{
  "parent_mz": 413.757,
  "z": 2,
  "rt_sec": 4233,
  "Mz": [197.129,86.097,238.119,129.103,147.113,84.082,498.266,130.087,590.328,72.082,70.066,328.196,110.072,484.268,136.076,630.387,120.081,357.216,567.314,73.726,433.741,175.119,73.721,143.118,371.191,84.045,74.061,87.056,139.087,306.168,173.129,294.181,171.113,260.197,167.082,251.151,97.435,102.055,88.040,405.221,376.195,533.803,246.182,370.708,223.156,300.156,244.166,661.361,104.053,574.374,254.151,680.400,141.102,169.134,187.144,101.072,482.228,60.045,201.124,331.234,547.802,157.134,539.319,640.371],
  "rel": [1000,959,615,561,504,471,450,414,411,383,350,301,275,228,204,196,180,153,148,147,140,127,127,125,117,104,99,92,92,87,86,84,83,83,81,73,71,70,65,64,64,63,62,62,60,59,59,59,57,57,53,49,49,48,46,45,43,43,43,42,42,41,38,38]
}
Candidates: {"VPEQLLK": "55%"}
Neutral mass: 825.499 Da
Fragment annotation:
70.07  Imm-P
72.08  Imm-V
84.05  Imm-E-H2O
84.08  Imm-K-NH3
86.10  Imm-L/I
101.07  Imm-Q
102.06  Imm-E
129.10  y1-H2O
130.09  y1-NH3
147.11  y1
169.13  a2
197.13  b2
260.20  y2
371.19  int EQL
539.32  a5
567.31  b5
630.39  y5
680.40  b6

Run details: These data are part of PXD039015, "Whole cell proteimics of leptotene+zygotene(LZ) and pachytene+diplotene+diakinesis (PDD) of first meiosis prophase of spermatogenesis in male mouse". Organism(s): Mus musculus. Proteins were cut into peptides with trypsin. Fragmentation by HCD; spectra measured on Q Exactive Plus.